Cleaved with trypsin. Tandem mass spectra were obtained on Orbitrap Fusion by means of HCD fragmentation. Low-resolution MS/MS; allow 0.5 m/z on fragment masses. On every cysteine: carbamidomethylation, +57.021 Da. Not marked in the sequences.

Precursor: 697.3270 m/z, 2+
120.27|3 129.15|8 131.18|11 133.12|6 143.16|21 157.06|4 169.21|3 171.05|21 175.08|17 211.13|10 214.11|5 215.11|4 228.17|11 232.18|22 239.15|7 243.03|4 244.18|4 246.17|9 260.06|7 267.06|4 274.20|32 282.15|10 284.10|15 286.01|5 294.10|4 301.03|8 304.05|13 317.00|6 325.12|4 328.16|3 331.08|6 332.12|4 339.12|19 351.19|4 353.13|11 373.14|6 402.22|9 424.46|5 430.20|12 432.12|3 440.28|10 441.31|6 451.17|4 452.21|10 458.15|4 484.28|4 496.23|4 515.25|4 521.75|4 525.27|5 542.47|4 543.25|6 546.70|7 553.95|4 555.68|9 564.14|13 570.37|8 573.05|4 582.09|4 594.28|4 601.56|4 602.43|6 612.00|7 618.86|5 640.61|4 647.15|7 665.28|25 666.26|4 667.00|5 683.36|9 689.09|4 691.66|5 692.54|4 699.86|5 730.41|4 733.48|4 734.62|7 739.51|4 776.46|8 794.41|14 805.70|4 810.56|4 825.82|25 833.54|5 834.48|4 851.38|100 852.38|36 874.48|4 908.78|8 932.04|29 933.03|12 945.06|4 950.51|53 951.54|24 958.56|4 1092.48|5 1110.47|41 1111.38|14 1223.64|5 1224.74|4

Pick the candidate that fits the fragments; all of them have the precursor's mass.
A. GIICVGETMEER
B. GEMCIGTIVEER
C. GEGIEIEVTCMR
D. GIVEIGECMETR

Candidate A: GIICVGETMEER. Matched fragment ions of the b and y series: 14 for A, 3 for B, 4 for C and 6 for D.

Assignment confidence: near certain
Peak identities: 175.08 -> y1 | 304.05 -> y2 | 564.14 -> y4 | 665.28 -> y5 | 794.41 -> y6 | 851.38 -> y7 | 950.51 -> y8 | 1110.47 -> y9 | 555.68 -> y9^2 | 1223.64 -> y10 | 171.05 -> b2 | 284.10 -> b3 | 543.25 -> b5 | 157.06 -> y1-H2O | 1092.48 -> y9-H2O | 525.27 -> b5-H2O | 143.16 -> a2 | 515.25 -> a5 | 666.26 -> y5 isotope | 852.38 -> y7 isotope | 951.54 -> y8 isotope | 1111.38 -> y9 isotope | 1224.74 -> y10 isotope